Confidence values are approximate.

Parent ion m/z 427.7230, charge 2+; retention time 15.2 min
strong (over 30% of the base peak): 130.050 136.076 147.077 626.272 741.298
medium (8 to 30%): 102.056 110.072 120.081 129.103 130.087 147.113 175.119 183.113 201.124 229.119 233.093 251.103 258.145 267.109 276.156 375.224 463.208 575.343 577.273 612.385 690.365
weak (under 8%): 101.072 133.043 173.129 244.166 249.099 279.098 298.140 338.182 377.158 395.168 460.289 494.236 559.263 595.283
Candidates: {"EHGAVTLQ": "confident, 98%"}
Elemental formula: C36H59N11O13
Calculated mass: 853.4294 Da
Precursor mass error: +2.4 ppm
Explained intensity: 25%
Source protein: Profilin (LOC116295971, A0A6P8HWP0)
Location: 97-104
Neutral mass: 853.431 Da
Termini: one end was not made by the enzyme
Ions assigned:
y1 147.077
b2 267.109
b4 395.168
b5 494.236
b6 595.283
y1-NH3 130.050
b2-H2O 249.099
b4-H2O 377.158
b6-H2O 577.273
a1 102.056
Imm-Q 101.072
Imm-H 110.072

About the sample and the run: The sample was prepared from Actinia fragacea. Sample conditions: extract: SDT buffer protein extract, trypsin digest. The peptides come from proteins digested with trypsin. The instrument in this experiment was Q Exactive HF; ions were fragmented by HCD.